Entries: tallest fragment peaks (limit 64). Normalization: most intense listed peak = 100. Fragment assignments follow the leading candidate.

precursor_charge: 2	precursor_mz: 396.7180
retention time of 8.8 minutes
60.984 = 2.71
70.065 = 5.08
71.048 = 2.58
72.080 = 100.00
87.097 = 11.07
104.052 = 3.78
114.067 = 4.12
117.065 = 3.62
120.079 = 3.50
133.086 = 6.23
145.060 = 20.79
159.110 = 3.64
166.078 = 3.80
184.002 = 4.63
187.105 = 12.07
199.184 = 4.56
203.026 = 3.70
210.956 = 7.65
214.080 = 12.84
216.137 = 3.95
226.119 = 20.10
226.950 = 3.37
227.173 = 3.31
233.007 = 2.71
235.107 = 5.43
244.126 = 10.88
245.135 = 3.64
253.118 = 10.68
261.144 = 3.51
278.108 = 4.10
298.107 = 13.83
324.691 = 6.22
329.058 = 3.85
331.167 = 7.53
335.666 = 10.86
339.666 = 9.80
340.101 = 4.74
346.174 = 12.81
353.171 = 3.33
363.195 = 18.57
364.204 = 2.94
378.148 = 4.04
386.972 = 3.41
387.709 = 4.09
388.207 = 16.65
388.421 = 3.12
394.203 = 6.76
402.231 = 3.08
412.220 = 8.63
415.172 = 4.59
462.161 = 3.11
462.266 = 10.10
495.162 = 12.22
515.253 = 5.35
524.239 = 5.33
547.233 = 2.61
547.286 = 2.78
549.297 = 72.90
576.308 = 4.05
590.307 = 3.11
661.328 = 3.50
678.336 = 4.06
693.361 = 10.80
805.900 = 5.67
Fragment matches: 72.080 = imm V, 117.065 = a2, 145.060 = b2, 187.105 = SV internal, 216.137 = a3, 226.119 = b3-H2O, 244.126 = b3, 324.691 = y6++, 331.167 = b4, 346.174 = y3-NH3, 363.195 = y3, 387.709 = prec-H2O++, 388.207 = prec-NH3++, 412.220 = b5-H2O, 462.266 = y4, 549.297 = y5
Top hit: GSVSVTSR
Estimated confidence: likely, 80%
Runners-up: another sequence or form (long shot, 20%)
Observed mass: 791.421 Da

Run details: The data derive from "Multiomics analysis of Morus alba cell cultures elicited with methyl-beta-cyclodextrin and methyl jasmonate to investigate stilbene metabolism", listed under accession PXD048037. The sample was prepared from Morus alba. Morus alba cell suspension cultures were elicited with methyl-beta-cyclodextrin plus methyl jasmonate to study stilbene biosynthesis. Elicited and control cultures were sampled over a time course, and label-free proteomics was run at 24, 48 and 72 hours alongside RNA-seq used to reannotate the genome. Sample details: material: suspension culture cells; extract: total protein, phenol extraction, tryptic digest. Enzymatic digestion was performed using trypsin. Instrument: 6550 iFunnel Q-TOF LC/MS; fragmentation: CID.